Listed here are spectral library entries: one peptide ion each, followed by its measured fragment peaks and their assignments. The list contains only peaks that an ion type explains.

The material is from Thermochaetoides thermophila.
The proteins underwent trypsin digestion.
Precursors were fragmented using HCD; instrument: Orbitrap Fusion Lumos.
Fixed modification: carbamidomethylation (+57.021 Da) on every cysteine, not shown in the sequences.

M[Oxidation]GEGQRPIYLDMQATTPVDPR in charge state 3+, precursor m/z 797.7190
205.06 33 b2
255.15 54 y2-NH3
260.11 28 int MQ
272.17 999 y2
334.11 31 b3
392.18 41 int YLD
524.75 84 b9++
583.32 132 y5
602.32 38 int PIYLD
638.80 196 b11++
684.37 70 y6
785.42 171 y7
856.45 164 y8
885.42 135 b8
984.51 57 y9
1048.49 76 b9
1115.56 46 y10
1161.57 59 b10
1212.60 75 b11-CH4SO
1276.60 142 b11
1407.64 60 b12
How sure: 0.99

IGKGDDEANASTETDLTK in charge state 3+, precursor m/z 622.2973
248.16 149 y2
361.25 153 y3
393.68 153 b8++
442.19 181 b9-NH3++
450.71 258 b9++
476.27 137 y4
486.23 157 b10++
577.32 359 y5
706.36 508 y6
715.32 420 b7
786.36 406 b8
807.41 741 y7
894.44 999 y8
900.40 190 b9
965.48 390 y9
971.44 130 b10
1079.52 127 y10
How sure: 0.99

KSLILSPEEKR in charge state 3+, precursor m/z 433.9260
199.11 77 b2-NH3
199.18 148 int LI-CO
201.12 239 int SL
207.63 86 y3-H2O++
216.13 53 b2
227.10 80 int PE
227.17 79 int LI
303.21 227 y2
312.19 51 b3-NH3
314.21 204 int SLI
329.22 117 b3
329.68 608 y5++
373.20 148 y6++
414.31 78 a4
424.29 91 b4-H2O
425.28 118 b4-NH3
427.92 49 parent-H2O+++
432.26 238 y3
442.30 352 b4
527.39 76 a5
555.39 209 b5
561.30 393 y4
586.34 57 y10++
624.41 57 b6-H2O
640.34 46 y5-H2O
642.42 54 b6
658.35 999 y5
745.38 614 y6
840.46 57 y7-H2O
858.47 351 y7
971.55 132 y8
How sure: 0.99

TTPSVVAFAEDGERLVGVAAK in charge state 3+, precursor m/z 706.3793
185.09 358 b2-H2O
203.10 254 b2
218.15 178 y2
266.15 299 int PSV-H2O
284.16 358 int PSV
289.19 190 y3
383.23 210 int PSVV
445.28 155 y5
454.26 76 int PSVVA
500.30 131 y10++
622.33 48 y12++
639.01 542 y19+++
657.85 161 y13++
731.39 466 y14++
766.91 999 y15++
816.44 849 y16++
865.97 449 y17++
909.49 554 y18++
949.01 64 y19-H2O++
958.02 729 y19++
999.59 128 y10
1114.61 48 y11
1243.66 66 y12
1314.70 170 y13
1461.77 125 y14
1514.79 49 y15-H2O
1532.80 118 y15
1631.88 50 y16
How sure: 0.99